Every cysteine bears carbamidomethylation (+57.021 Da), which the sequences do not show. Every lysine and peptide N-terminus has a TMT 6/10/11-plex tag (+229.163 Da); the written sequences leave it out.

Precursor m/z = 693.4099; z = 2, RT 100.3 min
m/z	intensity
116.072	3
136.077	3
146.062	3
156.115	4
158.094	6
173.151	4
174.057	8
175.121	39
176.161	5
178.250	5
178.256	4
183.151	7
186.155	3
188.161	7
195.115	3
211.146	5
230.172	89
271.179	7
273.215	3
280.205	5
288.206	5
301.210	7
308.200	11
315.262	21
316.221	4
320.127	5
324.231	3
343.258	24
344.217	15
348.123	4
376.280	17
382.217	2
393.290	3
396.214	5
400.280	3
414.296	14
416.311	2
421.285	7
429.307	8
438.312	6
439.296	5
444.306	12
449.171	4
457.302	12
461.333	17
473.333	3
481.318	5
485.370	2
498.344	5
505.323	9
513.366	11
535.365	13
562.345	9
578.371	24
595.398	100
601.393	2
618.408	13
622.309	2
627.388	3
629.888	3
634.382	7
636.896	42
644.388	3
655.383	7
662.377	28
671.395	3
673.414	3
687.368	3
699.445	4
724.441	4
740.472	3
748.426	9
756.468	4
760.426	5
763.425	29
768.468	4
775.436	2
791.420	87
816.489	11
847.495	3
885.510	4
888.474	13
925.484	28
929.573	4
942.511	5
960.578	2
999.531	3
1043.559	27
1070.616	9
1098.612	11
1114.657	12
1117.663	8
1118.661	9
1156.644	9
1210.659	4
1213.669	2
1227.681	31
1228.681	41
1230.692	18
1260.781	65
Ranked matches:
#1 ITW[+31.9898]EPPILR | 0.90
PTMs: dioxidation on W3
Calculated monoisotopic mass: 1384.7917 Da
Precursor error: +9.7 ppm
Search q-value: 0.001
Source protein: Tryptophanase (tnaA, Q24Q61)
Position in protein: 449-457
Species: Desulfitobacterium hafniense
Neutral mass: 1384.805 Da
Residues the ladder does not order: P6-I7
Fragment assignments: 158.094 [y1-NH3], 175.121 [y1], 230.172 [tag ion], 271.179 [y2-NH3], 288.206 [y2], 308.200 [internal PPI], 315.262 [a1], 324.231 [internal PIL], 343.258 [b1], 416.311 [a2], 421.285 [internal PPIL], 444.306 [b2], 449.171 [internal TW[+31.9898]E], 481.318 [y4-NH3], 498.344 [y4], 578.371 [y5-NH3], 595.398 [y5], 634.382 [a3], 662.377 [b3], 724.441 [y6], 763.425 [a4], 791.420 [b4], 888.474 [b5], 925.484 [y7-NH3], 942.511 [y7], 1043.559 [y8], 1070.616 [a7], 1098.612 [b7]

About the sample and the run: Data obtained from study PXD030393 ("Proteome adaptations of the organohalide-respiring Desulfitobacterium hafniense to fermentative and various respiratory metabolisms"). The sample derives from Desulfitobacterium hafniense DCB-2. Sample details: strain: DCB-2; material: cells; extract: OFF-Gel peptide fraction; fraction: 07. Peptides were generated by digestion with trypsin. The mass spectrometer used was Orbitrap Fusion Lumos, with HCD as the fragmentation method.